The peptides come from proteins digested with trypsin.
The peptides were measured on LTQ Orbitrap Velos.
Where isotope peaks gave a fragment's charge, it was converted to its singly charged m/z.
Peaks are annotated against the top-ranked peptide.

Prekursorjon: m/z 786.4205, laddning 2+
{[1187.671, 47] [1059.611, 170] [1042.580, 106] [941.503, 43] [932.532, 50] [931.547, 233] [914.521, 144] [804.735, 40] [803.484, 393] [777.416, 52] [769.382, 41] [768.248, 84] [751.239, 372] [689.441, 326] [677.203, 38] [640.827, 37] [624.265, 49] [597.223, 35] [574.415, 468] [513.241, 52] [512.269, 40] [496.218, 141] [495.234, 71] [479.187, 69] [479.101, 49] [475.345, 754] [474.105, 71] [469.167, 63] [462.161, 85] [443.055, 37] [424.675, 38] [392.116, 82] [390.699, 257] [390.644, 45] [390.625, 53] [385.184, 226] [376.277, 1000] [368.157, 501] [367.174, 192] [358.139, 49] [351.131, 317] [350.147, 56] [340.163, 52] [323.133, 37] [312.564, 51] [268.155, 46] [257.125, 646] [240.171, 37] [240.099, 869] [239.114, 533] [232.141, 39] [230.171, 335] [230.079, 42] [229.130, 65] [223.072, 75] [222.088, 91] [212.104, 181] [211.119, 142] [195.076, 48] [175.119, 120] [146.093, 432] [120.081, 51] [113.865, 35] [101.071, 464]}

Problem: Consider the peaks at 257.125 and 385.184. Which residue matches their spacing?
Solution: The difference is 128.059, which corresponds to glutamine (Q), residue mass 128.059.

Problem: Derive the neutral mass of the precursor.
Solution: From (m/z − 1.00728) × 2 we get 1570.826 Da.

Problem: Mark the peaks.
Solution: 376.277 [y1 +K(tmt)] | 475.345 [y2 +V] | 574.415 [y3 +V] | 689.441 [y4 +D] | 803.484 [y5 +N] | 931.547 [y6 +Q] | 1059.611 [y7 +Q] | 1187.671 [y8 +Q] | 257.125 [b2 +QQ] | 385.184 [b3 +Q] | 513.241 [b4 +Q] | 914.521 [y6-NH3] | 1042.580 [y7-NH3] | 239.114 [b2-H2O] | 240.099 [b2-NH3] | 367.174 [b3-H2O] | 368.157 [b3-NH3] | 495.234 [b4-H2O] | 496.218 [b4-NH3] | 101.071 [a1] | 229.130 [a2] | 777.416 [prec-H2O 2+] | 230.079 [ND internal] | 358.139 [QND internal] | 230.171 [intact tag]

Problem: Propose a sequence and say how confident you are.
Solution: QQQQQQNDVVK(tmt) (99%)

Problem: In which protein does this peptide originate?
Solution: Ras-related protein Rab-35 (Rab35, Q6PHN9), residues 179 to 189.

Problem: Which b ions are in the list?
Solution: b2, b3 and b4.